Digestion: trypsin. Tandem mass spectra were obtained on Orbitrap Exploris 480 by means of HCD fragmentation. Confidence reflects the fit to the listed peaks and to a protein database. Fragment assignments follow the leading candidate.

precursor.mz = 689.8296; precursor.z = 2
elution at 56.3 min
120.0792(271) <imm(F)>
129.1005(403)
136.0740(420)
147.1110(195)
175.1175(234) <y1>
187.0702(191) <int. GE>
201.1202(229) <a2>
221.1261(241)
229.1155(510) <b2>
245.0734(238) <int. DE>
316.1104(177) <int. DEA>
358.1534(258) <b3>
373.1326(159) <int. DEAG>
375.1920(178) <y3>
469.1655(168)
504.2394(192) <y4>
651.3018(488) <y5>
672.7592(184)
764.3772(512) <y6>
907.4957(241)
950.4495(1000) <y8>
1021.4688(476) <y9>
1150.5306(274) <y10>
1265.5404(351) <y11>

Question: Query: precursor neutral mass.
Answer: With 1.00728 as the proton mass, (m/z − 1.00728) × 2 = 1377.645 Da.

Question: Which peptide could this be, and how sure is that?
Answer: IDEAGELFEEAR - very strong, 99%

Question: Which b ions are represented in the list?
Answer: b2 and b3.

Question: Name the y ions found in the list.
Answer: y1, y3, y4, y5, y6, y8, y9, y10 and y11.

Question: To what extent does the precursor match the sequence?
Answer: The calculated value is m/z 689.8279, and the resulting error is +2.5 ppm.